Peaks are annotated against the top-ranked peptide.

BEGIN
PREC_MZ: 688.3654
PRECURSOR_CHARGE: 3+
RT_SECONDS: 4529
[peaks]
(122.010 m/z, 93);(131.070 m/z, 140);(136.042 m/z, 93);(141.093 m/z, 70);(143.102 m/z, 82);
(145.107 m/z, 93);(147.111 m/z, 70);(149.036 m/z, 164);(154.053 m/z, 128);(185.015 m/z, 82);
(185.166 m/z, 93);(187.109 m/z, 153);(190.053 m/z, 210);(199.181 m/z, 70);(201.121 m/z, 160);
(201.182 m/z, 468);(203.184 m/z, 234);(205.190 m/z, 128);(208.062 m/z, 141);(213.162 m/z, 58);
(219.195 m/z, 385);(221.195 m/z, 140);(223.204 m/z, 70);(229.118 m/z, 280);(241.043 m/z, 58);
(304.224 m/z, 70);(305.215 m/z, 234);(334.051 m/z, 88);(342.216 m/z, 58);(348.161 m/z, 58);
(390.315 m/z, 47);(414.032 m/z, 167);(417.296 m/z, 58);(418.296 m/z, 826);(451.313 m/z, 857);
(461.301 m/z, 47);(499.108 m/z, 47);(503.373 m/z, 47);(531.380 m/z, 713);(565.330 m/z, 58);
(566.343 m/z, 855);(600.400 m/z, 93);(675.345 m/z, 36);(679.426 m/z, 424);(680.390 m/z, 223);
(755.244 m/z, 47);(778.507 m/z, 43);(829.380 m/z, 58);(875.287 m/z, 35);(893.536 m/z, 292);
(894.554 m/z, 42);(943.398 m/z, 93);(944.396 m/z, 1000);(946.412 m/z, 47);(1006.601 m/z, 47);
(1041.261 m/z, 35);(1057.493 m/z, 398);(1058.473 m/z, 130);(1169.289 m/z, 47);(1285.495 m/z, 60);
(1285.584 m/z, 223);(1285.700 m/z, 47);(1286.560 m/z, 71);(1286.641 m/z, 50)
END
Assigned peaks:
201.121,DI-CO internal
229.118,DI internal
305.215,cleaved tag
418.296,b1
451.313,y1
531.380,b2
566.343,y2
679.426,y3
680.390,b3
778.507,y4
829.380,b4
893.536,y5
944.396,b5
1006.601,y6
1057.493,b6
1285.584,b8
First choice: [iTRAQ8plex]-LIC[Methylthio]C[Methylthio]DILDVLDK[iTRAQ8plex] (high)
Modified residues: an iTRAQ 8-plex tag on the N-terminus, methylthio (MMTS) blocking on C3, methylthio (MMTS) blocking on C4 and an iTRAQ 8-plex tag on K12
Theoretical neutral mass: 2062.0796 Da
Precursor error: -2.5 ppm
Matched intensity: 58%
Protein: 14-3-3 protein epsilon (YWHAE, P62258)
Species: Homo sapiens

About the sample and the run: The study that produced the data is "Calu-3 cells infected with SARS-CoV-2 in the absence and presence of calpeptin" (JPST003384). Species: Homo sapiens. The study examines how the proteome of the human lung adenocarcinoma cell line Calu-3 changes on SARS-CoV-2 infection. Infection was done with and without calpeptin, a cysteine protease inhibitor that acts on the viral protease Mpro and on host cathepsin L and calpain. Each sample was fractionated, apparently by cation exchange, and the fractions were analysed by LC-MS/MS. Recorded for this sample: strain: Calu-3; material: cells. The protein sample was treated with trypsin for digestion. For these measurements the instrument was TripleTOF 5600.